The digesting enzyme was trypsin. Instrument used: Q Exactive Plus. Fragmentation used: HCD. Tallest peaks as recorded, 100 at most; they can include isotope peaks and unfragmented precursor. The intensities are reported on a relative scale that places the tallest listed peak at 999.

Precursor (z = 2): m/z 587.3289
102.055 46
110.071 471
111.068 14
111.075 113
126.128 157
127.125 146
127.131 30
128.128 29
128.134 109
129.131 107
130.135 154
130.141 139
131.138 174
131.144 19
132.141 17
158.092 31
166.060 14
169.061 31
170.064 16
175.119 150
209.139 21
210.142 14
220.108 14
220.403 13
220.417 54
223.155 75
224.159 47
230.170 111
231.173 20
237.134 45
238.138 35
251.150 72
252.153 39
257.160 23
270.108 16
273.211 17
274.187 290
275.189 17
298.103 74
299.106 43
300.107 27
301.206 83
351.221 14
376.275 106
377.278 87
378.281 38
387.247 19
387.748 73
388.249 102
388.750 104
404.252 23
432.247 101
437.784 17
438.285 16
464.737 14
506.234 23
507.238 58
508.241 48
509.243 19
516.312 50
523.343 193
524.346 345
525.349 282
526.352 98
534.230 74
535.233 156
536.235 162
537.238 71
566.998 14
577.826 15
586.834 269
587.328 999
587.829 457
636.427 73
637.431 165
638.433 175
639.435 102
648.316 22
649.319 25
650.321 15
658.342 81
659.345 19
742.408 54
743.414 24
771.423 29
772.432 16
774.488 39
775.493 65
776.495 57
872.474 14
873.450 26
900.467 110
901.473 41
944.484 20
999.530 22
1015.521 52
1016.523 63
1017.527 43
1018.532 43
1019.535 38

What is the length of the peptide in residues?
The peptide has 8 residues.

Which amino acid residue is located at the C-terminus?
The residue is arginine (R).

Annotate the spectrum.
102.06 imm E
126.13 reporter
127.13 reporter
127.13 reporter
128.13 reporter
128.13 reporter
129.13 reporter
130.14 reporter
130.14 reporter
131.14 reporter
131.14 reporter
132.14 reporter isotope
158.09 y1-NH3
175.12 y1
230.17 tag ion
231.17 tag ion isotope
257.16 y2-NH3
273.21 a1
274.19 y2
275.19 y2 isotope
301.21 b1
404.25 a2
432.25 b2
516.31 y4
587.33 p²⁺
587.83 p²⁺ isotope
658.34 b4
659.35 b4 isotope
742.41 y6
743.41 y6 isotope
771.42 b5
772.43 b5 isotope
872.47 a6
873.45 y7
900.47 b6
901.47 b6 isotope
999.53 b7

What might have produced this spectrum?
[TMT6plex]-AMPEIEVR
Probability correct: 0.99
Also possible: nothing close

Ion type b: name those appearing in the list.
b1, b2, b4, b5, b6 and b7.

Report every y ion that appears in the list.
y1, y2, y4, y6 and y7.

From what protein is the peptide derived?
AMP-binding protein (E8L03_16670, A0ABX6NLF6), residues 368 to 375 (shared; other genes: 1).

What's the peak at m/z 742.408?
Peak at m/z 742.408, assigned y6: the last 6 residues (PEIEVR), charge 1+.